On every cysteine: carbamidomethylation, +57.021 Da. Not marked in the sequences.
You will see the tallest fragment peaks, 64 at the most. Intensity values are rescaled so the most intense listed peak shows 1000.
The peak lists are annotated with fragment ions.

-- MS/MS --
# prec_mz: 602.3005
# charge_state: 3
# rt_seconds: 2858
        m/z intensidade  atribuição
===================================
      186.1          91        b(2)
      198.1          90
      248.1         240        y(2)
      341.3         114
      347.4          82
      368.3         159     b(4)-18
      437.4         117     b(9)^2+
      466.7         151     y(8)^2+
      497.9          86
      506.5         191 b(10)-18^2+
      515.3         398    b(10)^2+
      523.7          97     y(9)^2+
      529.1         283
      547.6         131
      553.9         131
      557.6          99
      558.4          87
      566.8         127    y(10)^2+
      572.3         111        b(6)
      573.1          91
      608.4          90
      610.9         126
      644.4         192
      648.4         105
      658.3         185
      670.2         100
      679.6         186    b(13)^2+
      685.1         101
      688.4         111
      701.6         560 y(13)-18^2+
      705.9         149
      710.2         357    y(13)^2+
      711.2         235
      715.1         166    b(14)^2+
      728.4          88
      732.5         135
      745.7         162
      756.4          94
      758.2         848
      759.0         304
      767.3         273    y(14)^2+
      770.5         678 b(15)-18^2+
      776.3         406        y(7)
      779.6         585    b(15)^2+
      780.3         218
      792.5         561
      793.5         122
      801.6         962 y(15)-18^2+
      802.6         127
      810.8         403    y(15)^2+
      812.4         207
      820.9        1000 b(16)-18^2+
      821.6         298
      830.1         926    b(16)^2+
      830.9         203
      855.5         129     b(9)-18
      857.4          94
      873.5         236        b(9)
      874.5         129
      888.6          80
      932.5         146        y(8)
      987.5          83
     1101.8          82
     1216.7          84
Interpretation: GQSISVTSIRPCAAETQ 0.99
PTMs: only the fixed ones | Cleavages seen: 12 of 16 | Protein's organism: Homo sapiens | Observed mass: 1803.880 Da | Order not shown by the fragments: G1-Q2, S5-V6, P11-A13

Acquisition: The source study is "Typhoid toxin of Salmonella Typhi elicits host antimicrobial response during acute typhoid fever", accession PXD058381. Source organism: Homo sapiens. Peptides were produced with trypsin as the protease. Spectra from LTQ Orbitrap Elite, fragmentation method CID. Fragment m/z values are accurate only to about 0.5.